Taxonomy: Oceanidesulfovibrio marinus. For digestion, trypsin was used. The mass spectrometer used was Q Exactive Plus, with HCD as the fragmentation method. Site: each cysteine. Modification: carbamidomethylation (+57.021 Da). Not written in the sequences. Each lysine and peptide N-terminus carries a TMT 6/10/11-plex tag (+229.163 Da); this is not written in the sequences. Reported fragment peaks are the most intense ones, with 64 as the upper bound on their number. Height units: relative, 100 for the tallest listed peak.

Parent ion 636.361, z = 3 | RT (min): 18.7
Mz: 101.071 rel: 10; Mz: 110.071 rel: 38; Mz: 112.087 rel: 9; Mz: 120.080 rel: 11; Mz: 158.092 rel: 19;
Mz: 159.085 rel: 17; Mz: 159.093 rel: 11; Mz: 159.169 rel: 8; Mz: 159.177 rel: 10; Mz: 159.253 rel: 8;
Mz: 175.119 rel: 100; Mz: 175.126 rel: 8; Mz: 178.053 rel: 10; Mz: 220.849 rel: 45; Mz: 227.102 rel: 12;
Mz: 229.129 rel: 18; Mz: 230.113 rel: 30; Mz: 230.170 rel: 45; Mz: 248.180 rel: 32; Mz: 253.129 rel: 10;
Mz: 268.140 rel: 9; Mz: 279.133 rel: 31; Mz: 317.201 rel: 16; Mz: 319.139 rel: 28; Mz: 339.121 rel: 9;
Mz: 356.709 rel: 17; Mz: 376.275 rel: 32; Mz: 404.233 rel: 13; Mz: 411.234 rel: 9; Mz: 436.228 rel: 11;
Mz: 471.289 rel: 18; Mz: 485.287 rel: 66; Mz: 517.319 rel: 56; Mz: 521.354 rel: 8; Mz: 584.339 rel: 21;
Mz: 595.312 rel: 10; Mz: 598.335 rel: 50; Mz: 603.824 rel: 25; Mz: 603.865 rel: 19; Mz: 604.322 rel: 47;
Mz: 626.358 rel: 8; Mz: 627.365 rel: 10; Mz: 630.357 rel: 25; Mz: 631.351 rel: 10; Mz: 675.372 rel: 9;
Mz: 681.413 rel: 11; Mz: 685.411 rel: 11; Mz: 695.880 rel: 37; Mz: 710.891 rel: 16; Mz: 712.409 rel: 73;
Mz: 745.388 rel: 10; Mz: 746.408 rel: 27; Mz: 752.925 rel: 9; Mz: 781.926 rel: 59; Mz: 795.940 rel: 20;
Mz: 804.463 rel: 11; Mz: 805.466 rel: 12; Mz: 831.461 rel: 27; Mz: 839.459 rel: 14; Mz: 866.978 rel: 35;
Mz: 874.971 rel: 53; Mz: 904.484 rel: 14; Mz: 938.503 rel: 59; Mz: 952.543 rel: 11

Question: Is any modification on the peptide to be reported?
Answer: Negative.

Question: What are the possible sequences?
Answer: SSLPAQRPEPGAAAVAR
Confidence: 99%

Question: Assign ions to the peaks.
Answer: 101.071 (imm Q), 112.087 (imm R-NH3), 158.092 (y1-NH3), 175.119 (y1), 227.102 (internal PE), 229.129 (y2-NH3), 230.170 (tag ion), 317.201 (b1), 356.709 (y8²⁺), 404.233 (b2), 485.287 (b7²⁺), 517.319 (b3), 598.335 (b9²⁺), 630.357 (p-H2O³⁺), 675.372 (b11²⁺), 685.411 (b5), 695.880 (y14²⁺), 710.891 (b12²⁺), 712.409 (y8), 746.408 (b13²⁺), 781.926 (b14²⁺), 795.940 (y16²⁺), 831.461 (b15²⁺), 866.978 (b16²⁺), 938.503 (y10), 952.543 (b7-NH3)

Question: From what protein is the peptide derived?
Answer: AraC family transcriptional regulator (E8L03_18525, A0ABX6NL55), residues 165 to 181.